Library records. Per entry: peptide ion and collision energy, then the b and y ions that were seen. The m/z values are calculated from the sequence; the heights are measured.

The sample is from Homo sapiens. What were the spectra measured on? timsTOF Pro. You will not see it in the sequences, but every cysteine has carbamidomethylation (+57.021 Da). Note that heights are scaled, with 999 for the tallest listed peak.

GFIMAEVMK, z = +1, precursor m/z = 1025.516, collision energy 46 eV
205.097 [552] (b2)
278.153 [623] (y2)
318.181 [811] (b3)
377.222 [552] (y3)
449.222 [235] (b4)
506.264 [694] (y4)
520.259 [999] (b5)
577.301 [670] (y5)
649.301 [952] (b6)
708.342 [799] (y6)
748.370 [717] (b7)
821.426 [635] (y7)
879.410 [153] (b8)

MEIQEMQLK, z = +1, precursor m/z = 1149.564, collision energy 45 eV
261.090 [999] (b2)
388.255 [723] (y3)
519.296 [431] (y4)
631.276 [879] (b5)
648.339 [586] (y5)
762.316 [827] (b6)
889.481 [190] (y7)
890.375 [689] (b7)
1018.524 [465] (y8)

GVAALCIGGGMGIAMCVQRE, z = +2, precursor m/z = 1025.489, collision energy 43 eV
412.255 [981] (b5)
432.220 [596] (y3)
531.289 [631] (y4)
572.286 [876] (b6)
685.370 [228] (b7)
691.319 [964] (y5)
742.392 [999] (b8)
799.413 [666] (b9)
822.360 [946] (y6)
856.435 [403] (b10)
987.475 [579] (b11)
1044.496 [245] (b12)
1063.502 [175] (y9)
1157.581 [719] (b13)

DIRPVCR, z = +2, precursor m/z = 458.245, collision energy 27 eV
229.118 [215] (b2)
335.150 [320] (y2)
385.219 [531] (b3)
434.218 [252] (y3)
531.271 [999] (y4)
581.341 [227] (b5)
687.372 [56] (y5)
741.371 [152] (b6)

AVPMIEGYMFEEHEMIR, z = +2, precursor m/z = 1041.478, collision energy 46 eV
268.166 [576] (b3)
399.206 [999] (b4)
419.243 [445] (y3)
512.290 [489] (b5)
548.286 [608] (y4)
641.333 [326] (b6)
685.345 [673] (y5)
698.354 [467] (b7)
814.388 [532] (y6)
861.417 [391] (b8)
943.430 [261] (y7)
1090.499 [652] (y8)
1139.526 [271] (b10)
1221.539 [293] (y9)
1441.624 [239] (y11)
1570.667 [228] (y12)

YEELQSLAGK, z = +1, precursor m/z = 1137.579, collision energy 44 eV
388.255 [166] (y4)
422.156 [999] (b3)
475.287 [699] (y5)
603.346 [183] (y6)
716.430 [450] (y7)
845.473 [633] (y8)
863.415 [483] (b7)

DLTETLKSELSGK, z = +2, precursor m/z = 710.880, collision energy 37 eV
204.134 [762] (y2)
229.118 [456] (b2)
291.166 [300] (y3)
330.166 [475] (b3)
404.250 [368] (y4)
459.209 [262] (b4)
533.293 [131] (y5)
560.256 [999] (b5)
620.325 [999] (y6)
673.340 [337] (b6)
748.420 [912] (y7)
801.435 [269] (b7)
861.504 [381] (y8)
888.467 [231] (b8)
962.552 [306] (y9)
1017.510 [131] (b9)
1091.594 [674] (y10)
1192.642 [287] (y11)
1217.626 [69] (b11)
1274.647 [62] (b12)

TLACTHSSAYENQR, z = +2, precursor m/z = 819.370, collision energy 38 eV
547.254 [261] (b5)
684.313 [233] (b6)
709.326 [336] (y5)
771.345 [103] (b7)
780.363 [420] (y6)
867.396 [999] (y7)
954.428 [280] (y8)
1091.486 [224] (y9)
1092.478 [233] (b10)

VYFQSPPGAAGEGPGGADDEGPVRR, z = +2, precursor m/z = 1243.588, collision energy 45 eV
584.363 [999] (y5)
713.405 [478] (y6)
722.351 [999] (b6)
828.432 [977] (y7)
1282.613 [739] (y13)
1658.745 [239] (b18)

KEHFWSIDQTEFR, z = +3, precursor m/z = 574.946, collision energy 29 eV
258.145 [662] (b2)
322.187 [503] (y2)
364.679 [134] (b5(2+))
395.204 [185] (b3)
398.185 [426] (y6(2+))
408.195 [623] (b6(2+))
451.230 [325] (y3)
464.737 [305] (b7(2+))
498.243 [140] (y8(2+))
522.251 [623] (b8(2+))
542.272 [293] (b4)
552.278 [999] (y4)
586.280 [375] (b9(2+))
591.283 [274] (y9(2+))
680.336 [598] (y5)
728.352 [369] (b5)
795.363 [598] (y6)
815.383 [70] (b6)
908.447 [401] (y7)
928.468 [134] (b7)
995.479 [407] (y8)
1043.495 [70] (b8)
1181.559 [223] (y9)

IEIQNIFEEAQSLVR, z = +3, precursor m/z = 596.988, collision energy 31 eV
243.134 [403] (b2)
274.187 [327] (y2)
356.218 [275] (b3)
387.271 [474] (y3)
466.246 [141] (y8(2+))
474.303 [813] (y4)
484.277 [64] (b4)
539.780 [519] (y9(2+))
598.320 [563] (b5)
602.362 [999] (y5)
673.399 [532] (y6)
711.404 [487] (b6)
802.442 [384] (y7)
858.472 [250] (b7)
931.484 [320] (y8)
1078.553 [320] (y9)

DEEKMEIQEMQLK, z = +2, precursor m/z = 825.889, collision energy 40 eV
245.077 [330] (b2)
260.197 [753] (y2)
374.119 [400] (b3)
388.255 [407] (y3)
502.214 [799] (b4)
519.296 [377] (y4)
633.255 [77] (b5)
648.339 [438] (y5)
762.297 [230] (b6)
776.397 [999] (y6)
875.382 [538] (b7)
889.481 [330] (y7)
1018.524 [599] (y8)
1132.483 [177] (b9)
1149.564 [92] (y9)
1263.523 [77] (b10)

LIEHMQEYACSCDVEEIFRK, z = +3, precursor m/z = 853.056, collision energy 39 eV
356.218 [468] (b3)
411.229 [658] (y6(2+))
441.213 [316] (b7(2+))
450.282 [500] (y3)
460.764 [999] (y7(2+))
493.277 [310] (b4)
518.277 [341] (y8(2+))
522.745 [341] (b8(2+))
558.263 [348] (b9(2+))
563.366 [740] (y4)
598.292 [354] (y9(2+))
624.317 [398] (b5)
638.278 [379] (b10(2+))
641.808 [234] (y10(2+))
681.794 [164] (b11(2+))
692.409 [417] (y5)
721.824 [228] (y11(2+))
752.376 [715] (b6)
757.342 [430] (y12(2+))
819.323 [145] (b13(2+))
821.452 [980] (y6)
838.874 [272] (y13(2+))
881.419 [822] (b7)
920.520 [63] (y7)
967.425 [557] (y15(2+))
997.900 [63] (b16(2+))
1032.945 [133] (y16(2+))
1035.547 [215] (y8)
1044.482 [398] (b8)
1101.474 [126] (y17(2+))
1115.519 [202] (b9)
1165.996 [297] (y18(2+))
1195.578 [322] (y9)
1206.027 [354] (b19(2+))
1222.538 [177] (y19(2+))
1275.550 [139] (b10)
1282.610 [278] (y10)
1442.640 [145] (y11)